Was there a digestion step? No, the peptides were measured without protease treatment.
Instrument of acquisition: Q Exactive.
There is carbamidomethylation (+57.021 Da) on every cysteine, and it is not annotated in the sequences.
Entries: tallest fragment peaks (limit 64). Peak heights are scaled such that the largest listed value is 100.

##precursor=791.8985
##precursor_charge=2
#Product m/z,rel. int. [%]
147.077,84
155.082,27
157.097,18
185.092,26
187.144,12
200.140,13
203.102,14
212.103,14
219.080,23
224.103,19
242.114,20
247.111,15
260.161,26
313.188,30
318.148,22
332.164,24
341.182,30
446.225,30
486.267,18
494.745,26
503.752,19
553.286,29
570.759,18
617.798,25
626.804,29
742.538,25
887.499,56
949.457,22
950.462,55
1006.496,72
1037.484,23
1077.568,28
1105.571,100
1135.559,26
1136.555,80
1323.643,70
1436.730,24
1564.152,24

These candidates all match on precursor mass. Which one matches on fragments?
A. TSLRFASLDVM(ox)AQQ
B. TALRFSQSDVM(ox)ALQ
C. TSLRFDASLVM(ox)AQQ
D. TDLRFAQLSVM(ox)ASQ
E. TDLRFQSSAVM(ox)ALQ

Answer: E (TDLRFQSSAVM(ox)ALQ).

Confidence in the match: 0.99
Peak labels: 147.077 = y1; 219.080 = int M(ox)A; 247.111 = int VM(ox); 260.161 = y2; 313.188 = y3-18; 318.148 = int AVM(ox); 332.164 = int M(ox)AL; 486.267 = b4; 494.745 = b9-18(2+); 503.752 = b9(2+); 553.286 = b10(2+); 617.798 = b11-18(2+); 626.804 = b11(2+); 950.462 = y9; 1006.496 = b9; 1077.568 = a10; 1105.571 = b10; 1323.643 = b12; 1436.730 = b13